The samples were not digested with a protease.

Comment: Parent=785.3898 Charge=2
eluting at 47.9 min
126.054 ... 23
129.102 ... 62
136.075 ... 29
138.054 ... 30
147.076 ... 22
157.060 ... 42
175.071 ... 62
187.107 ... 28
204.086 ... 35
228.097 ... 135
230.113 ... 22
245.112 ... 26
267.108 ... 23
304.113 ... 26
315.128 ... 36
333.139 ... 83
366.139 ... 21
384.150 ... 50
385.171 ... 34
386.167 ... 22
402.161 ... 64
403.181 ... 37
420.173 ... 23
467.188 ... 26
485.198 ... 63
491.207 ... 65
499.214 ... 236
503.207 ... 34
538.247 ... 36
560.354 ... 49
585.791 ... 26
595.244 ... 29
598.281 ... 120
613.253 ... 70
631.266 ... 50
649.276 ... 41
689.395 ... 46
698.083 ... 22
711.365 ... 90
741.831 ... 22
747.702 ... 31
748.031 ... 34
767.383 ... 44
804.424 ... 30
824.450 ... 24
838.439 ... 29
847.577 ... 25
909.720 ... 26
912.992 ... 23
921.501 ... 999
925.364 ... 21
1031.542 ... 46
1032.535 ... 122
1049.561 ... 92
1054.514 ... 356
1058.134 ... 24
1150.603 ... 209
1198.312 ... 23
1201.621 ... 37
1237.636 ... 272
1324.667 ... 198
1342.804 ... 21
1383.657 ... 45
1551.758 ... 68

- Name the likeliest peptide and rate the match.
  SSASSTQPLLVHEDV
Posterior probability: 99%
Competing matches: none found

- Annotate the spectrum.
  499.214 = y4+ | 598.281 = y5+ | 711.365 = y6+ | 824.450 = y7+ | 921.501 = y8+ | 1049.561 = y9+ | 1150.603 = y10+ | 1237.636 = y11+ | 1324.667 = y12+ | 175.071 = b2+ | 333.139 = b4+ | 420.173 = b5+ | 649.276 = b7+ | 1031.542 = y9-H2O+ | 1032.535 = y9-NH3+ | 157.060 = b2-H2O+ | 228.097 = b3-H2O+ | 315.128 = b4-H2O+ | 402.161 = b5-H2O+ | 503.207 = b6-H2O+ | 631.266 = b7-H2O+ | 147.076 = a2+ | 230.113 = TQ internal | 267.108 = HE internal | 560.354 = PLLVH internal | 689.395 = PLLVHE internal